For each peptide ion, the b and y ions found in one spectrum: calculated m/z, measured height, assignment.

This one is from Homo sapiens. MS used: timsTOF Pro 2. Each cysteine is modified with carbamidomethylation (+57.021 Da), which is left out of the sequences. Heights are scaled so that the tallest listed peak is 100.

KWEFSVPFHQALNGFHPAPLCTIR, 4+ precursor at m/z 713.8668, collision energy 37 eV
288.203 42 y2+
315.182 33 b2+
380.213 53 y6++
389.200 42 b6++
389.251 51 y3+
444.224 24 b3+
464.258 56 y8++
511.261 5 b8++
532.787 50 y9++
549.281 37 y4+
579.790 46 b9++
634.832 35 y11++
643.819 41 b10++
662.365 19 y5+
678.325 18 b5+
679.338 46 b11++
691.854 31 y12++
748.396 34 y13++
759.418 55 y6+
777.393 69 b6+
783.914 42 y14++
792.902 54 b13++
821.412 46 b14++
830.455 25 y7+
847.943 37 y15++
874.446 35 b7+
894.946 39 b15++
916.473 28 y16++
927.508 100 y8+
963.476 24 b16++
990.007 40 y17++
1021.514 34 b8+
1038.533 25 y18++
1064.567 28 y9+
1158.573 22 b9+
1205.118 33 y21++
1268.657 19 y11+
1362.679 39 y23++

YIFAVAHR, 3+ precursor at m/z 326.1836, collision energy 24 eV
241.645 100 y4++
312.178 42 y2+
350.698 70 y6++
383.215 61 y3+
424.223 4 b3+
482.283 100 y4+
495.260 23 b4+
553.320 56 y5+
700.389 81 y6+

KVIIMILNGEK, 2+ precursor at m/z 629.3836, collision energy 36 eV
341.255 30 b3+
447.220 28 y4+
454.339 6 b4+
560.304 43 y5+
585.379 25 b5+
673.388 34 y6+
698.463 19 b6+
804.428 100 y7+
811.547 3 b7+
917.512 36 y8+
925.590 22 b8+
1030.597 41 y9+
1111.654 3 b10+
1129.665 29 y10+

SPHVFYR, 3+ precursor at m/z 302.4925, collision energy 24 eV
322.151 28 b3+
338.182 50 y2+
361.193 32 y5++
366.179 24 b6++
485.251 71 y3+
584.319 100 y4+
721.378 20 y5+
731.351 19 b6+

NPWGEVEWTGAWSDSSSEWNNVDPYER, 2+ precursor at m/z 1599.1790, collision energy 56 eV
212.103 11 b2+
679.305 84 y5+
812.357 62 b7+
1006.459 69 y8+
1192.538 11 y9+
1227.543 100 b11+
1500.654 79 b13+

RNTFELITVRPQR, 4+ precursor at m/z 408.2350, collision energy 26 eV
271.151 98 b2+
328.204 76 y5++
372.199 34 b3+
378.727 76 y6++
400.230 60 y3+
435.269 100 y7++
491.811 68 y8++
519.267 57 b4+
556.331 78 y4+
556.333 63 y9++
648.310 51 b5+
761.394 47 b6+

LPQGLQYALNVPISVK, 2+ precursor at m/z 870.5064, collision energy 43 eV
333.213 66 y3+
339.203 40 b3+
396.224 57 b4+
446.297 32 y4+
509.308 63 b5+
543.350 83 y5+
637.367 54 b6+
642.419 100 y6+
756.461 36 y7+
800.430 55 b7+
869.545 54 y8+
871.467 32 b8+
940.583 43 y9+
984.551 49 b9+
1098.594 43 b10+
1103.646 67 y10+
1197.663 6 b11+
1231.704 31 y11+
1344.789 20 y12+
1401.810 32 y13+
1494.832 39 b14+

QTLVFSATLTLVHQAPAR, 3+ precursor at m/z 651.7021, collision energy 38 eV
230.114 27 b2+
343.198 45 b3+
343.209 21 y3+
414.246 54 y4+
442.266 20 b4+
496.785 27 y9++
542.305 39 y5+
553.327 25 y10++
603.851 18 y11++
639.370 32 y12++
679.363 100 y6+
682.886 29 y13++
706.401 7 b13++
747.404 25 b7+
756.420 33 y14++
778.432 43 y7+
805.949 32 b15++
805.954 28 y15++
848.451 10 b8+
862.496 33 y16++
891.516 21 y8+
992.564 52 y9+
1105.648 20 y10+
1206.695 22 y11+
1364.765 6 y13+

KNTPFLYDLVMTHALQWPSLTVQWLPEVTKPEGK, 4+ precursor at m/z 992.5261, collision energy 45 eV
330.190 41 y6++
430.230 65 y4+
492.772 85 y9++
549.314 71 y10++
558.325 21 y5+
642.353 42 y11++
659.372 84 y6+
701.398 16 b6+
758.441 27 y7+
806.441 63 y14++
816.416 61 b14++
872.958 56 b15++
887.483 25 y8+
936.987 42 b16++
955.025 81 y17++
979.488 14 b8+
984.536 100 y9+
1030.027 74 b17++
1048.065 6 y18++
1078.553 92 b18++
1097.620 40 y10+
1112.094 44 y19++
1122.070 60 b19++
1178.612 62 b20++
1229.135 38 b21++
1278.670 67 b22++
1283.699 32 y11+
1342.699 61 b23++
1411.758 26 y12+
1435.739 64 b24++
1438.262 33 y25++

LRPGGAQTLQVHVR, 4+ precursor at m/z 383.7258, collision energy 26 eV
270.192 60 b2+
274.187 82 y2+
319.690 37 y5++
376.232 44 y6++
411.246 34 y3+
424.267 42 b4+
481.288 25 b5+
510.315 53 y4+
552.325 45 b6+
561.325 26 b11++
583.325 28 y11++
638.373 100 y5+
680.384 15 b7+
751.457 32 y6+
852.505 19 y7+

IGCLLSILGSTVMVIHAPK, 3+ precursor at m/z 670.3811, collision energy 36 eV
331.143 55 b3+
398.231 29 y7++
444.228 55 b4+
452.262 38 y4+
557.312 5 b5+
565.346 65 y5+
570.316 55 y11++
626.858 52 y12++
644.344 24 b6+
664.414 36 y6+
683.400 47 y13++
783.458 100 y15++
795.455 46 y7+
894.523 13 y8+
927.533 63 b9+
995.571 23 y9+
1014.565 38 b10+
1082.603 49 y10+
1139.624 27 y11+
1452.824 24 y14+
1565.908 33 y15+

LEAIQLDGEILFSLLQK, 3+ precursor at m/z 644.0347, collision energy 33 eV
588.372 77 y5+
735.440 35 y6+
840.446 100 b8+
848.524 78 y7+
969.489 83 b9+

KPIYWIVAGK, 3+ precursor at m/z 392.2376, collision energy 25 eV
204.134 85 y2+
275.171 63 y3+
374.240 95 y4+
673.403 62 y6+
688.382 100 b5+
801.466 57 b6+